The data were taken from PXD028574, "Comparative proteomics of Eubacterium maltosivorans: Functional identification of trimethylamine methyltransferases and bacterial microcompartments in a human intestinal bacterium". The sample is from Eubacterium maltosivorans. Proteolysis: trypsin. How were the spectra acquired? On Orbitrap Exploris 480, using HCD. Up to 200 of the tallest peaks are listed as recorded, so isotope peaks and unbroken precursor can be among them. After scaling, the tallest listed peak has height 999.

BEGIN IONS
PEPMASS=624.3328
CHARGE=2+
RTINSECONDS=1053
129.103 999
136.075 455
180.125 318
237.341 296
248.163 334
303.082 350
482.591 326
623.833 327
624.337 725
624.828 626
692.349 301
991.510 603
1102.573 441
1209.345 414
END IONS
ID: KQWLDDTITK
P(correct): 0.90
Elemental formula: C56H90N14O18
Calculated monoisotopic mass: 1246.6558 Da
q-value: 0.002
Species: Eubacterium maltosivorans
Measured neutral mass: 1246.651 Da
Order not shown by the fragments: K1-Q2, W3-L4, D5-I8, T9-K10
What each peak is:
  129.103 y1-H2O+
  248.163 y2+
  624.337 p++
  692.349 y6+
  991.510 y8+